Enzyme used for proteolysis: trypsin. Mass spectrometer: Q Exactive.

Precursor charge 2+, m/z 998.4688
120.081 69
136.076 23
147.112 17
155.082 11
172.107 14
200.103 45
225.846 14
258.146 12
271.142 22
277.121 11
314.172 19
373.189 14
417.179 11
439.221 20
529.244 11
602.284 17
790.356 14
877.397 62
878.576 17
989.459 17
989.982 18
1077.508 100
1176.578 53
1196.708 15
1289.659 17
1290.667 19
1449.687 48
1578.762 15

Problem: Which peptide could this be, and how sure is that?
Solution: QAAFEC[+57.0215]LVSISSTYYEK, near certain, 99%

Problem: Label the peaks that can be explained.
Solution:
120.081 Imm-F
136.076 Imm-Y
147.112 y1
172.107 a2
200.103 b2
258.146 y2-H2O
271.142 b3
373.189 internal C[+57.0215]LV
439.221 y3
529.244 b5-H2O
602.284 y4
790.356 y6
877.397 y7
989.459 prec-H2O^2+
1077.508 y9
1176.578 y10
1289.659 y11
1290.667 y11 iso1
1449.687 y12
1578.762 y13

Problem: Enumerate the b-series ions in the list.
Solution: b2 and b3.

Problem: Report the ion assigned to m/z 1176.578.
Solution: At m/z 1176.578: y10, corresponding to the last 10 residues (VSISSTYYEK), charge 1+.

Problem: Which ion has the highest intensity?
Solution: m/z 1077.508 corresponds to y9, i.e. the last 9 residues (SISSTYYEK), charge 1+.